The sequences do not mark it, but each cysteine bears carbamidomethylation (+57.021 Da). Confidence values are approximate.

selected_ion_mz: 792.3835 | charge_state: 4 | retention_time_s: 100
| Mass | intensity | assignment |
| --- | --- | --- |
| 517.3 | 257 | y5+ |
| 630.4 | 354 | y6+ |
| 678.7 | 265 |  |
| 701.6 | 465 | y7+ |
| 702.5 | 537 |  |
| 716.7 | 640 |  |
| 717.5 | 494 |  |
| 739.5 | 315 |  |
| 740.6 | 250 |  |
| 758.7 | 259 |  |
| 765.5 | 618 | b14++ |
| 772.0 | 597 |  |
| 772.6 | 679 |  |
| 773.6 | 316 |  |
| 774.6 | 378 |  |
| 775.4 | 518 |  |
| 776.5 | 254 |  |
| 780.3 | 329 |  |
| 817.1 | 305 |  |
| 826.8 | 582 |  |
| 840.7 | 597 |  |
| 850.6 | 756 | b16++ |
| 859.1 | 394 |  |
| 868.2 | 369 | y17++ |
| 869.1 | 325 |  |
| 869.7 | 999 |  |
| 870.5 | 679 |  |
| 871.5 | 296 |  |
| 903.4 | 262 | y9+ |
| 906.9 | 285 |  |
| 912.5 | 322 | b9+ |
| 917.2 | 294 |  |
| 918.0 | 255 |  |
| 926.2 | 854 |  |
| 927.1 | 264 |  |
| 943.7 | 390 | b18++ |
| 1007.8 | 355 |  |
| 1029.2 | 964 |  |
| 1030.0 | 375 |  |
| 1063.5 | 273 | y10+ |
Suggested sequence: LDGASLHFAPM[Oxidation]EFPAVADFACTTALVEAAK [80%]; or LDGASLHFAPMEFPAVADFSCTTALVEAAK [5%]
Precursor neutral mass: 3165.505 Da

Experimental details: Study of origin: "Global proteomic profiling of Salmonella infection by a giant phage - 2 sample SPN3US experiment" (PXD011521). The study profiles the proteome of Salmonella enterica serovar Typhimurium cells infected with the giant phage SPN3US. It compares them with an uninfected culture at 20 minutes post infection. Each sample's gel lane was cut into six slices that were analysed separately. The protein sample was treated with trypsin for digestion. MS/MS acquired on LTQ Orbitrap Velos. The fragment scans are low resolution (about ±0.5 m/z).